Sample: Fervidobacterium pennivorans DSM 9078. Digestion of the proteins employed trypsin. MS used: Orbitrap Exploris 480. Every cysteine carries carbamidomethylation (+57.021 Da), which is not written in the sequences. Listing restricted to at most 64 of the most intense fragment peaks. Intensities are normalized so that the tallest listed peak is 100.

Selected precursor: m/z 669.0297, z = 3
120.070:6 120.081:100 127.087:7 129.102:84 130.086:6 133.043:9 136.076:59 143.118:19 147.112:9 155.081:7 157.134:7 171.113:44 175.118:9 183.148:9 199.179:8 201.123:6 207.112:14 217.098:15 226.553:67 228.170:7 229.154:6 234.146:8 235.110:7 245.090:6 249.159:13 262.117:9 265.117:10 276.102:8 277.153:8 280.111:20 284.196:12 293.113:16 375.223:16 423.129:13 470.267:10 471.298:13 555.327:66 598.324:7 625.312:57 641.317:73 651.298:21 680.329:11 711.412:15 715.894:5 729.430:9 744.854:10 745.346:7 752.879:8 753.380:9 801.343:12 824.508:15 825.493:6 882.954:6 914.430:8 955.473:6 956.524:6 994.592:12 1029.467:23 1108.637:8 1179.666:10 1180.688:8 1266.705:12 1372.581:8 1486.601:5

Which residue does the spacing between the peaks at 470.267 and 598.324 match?
The gap is 128.057, which matches glutamine (Q), residue mass 128.059.

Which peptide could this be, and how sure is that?
VAIYEYSANGLLLQHVSK - very high

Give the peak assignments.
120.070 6 none
120.081 100 none
127.087 7 none
129.102 84 y1-H2O
130.086 6 y1-NH3
133.043 9 none
136.076 59 Imm-Y
143.118 19 a2
147.112 9 y1
155.081 7 none
157.134 7 none
171.113 44 b2
175.118 9 none
183.148 9 none
199.179 8 none
201.123 6 none
207.112 14 none
217.098 15 none
226.553 67 none
228.170 7 none
229.154 6 none
234.146 8 y2
235.110 7 none
245.090 6 none
249.159 13 none
262.117 9 none
265.117 10 none
276.102 8 none
277.153 8 none
280.111 20 none
284.196 12 b3
293.113 16 none
375.223 16 none
423.129 13 none
470.267 10 y4
471.298 13 none
555.327 66 none
598.324 7 y5
625.312 57 none
641.317 73 none
651.298 21 none
680.329 11 none
711.412 15 y6
715.894 5 none
729.430 9 none
744.854 10 none
745.346 7 none
752.879 8 none
753.380 9 none
801.343 12 none
824.508 15 y7
825.493 6 none
882.954 6 none
914.430 8 none
955.473 6 none
956.524 6 none
994.592 12 y9
1029.467 23 none
1108.637 8 y10
1179.666 10 y11
1180.688 8 none
1266.705 12 y12
1372.581 8 none
1486.601 5 none

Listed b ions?
b2 and b3.

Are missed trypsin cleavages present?
No.

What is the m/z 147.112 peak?
Peak m/z 147.112 -> y1: the last residue (K), charge 1+.

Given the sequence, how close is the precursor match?
m/z (calc) = 669.0300; error = -0.4 ppm.